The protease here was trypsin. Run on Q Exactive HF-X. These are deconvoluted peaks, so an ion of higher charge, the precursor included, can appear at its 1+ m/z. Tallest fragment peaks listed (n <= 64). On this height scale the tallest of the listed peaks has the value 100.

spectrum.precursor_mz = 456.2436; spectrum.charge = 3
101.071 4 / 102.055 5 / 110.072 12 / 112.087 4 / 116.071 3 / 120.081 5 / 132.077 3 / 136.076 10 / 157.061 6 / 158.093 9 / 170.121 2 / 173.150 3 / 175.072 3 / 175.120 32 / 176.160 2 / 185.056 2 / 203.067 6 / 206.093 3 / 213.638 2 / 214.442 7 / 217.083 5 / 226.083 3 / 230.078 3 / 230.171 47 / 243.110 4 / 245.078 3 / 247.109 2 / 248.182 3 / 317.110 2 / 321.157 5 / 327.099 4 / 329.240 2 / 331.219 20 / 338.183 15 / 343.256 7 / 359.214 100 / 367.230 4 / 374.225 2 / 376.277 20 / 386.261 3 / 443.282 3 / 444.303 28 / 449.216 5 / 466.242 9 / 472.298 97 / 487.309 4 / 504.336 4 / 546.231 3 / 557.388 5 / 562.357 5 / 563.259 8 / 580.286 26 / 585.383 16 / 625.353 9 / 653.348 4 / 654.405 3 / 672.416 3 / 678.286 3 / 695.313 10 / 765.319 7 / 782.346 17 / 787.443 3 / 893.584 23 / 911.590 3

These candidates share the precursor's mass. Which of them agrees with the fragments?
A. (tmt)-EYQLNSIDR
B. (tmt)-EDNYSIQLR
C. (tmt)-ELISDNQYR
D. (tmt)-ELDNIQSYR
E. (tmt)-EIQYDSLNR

Choose C, (tmt)-ELISDNQYR. Ion types: b and y; matched: 2 for A, 2 for B, 11 for C, 4 for D and 3 for E.

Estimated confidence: confident, 99%
Fragment matches:
y1	175.120
y2	338.183
y3	466.242
y4	580.286
y5	695.313
y6	782.346
b1	359.214
b2	472.298
b3	585.383
b4	672.416
b5	787.443
y1-NH3	158.093
y2-NH3	321.157
y3-NH3	449.216
y4-NH3	563.259
y5-NH3	678.286
y6-NH3	765.319
b4-H2O	654.405
a1	331.219
a2	444.303
a3	557.388
SD-CO internal	175.072
SD-H2O internal	185.056
SD internal	203.067
DN internal	230.078
NQ internal	243.110
SDN internal	317.110
immonium Q	101.071
immonium E	102.055
immonium R-NH3	112.087
immonium Y	136.076
cleaved tag	230.171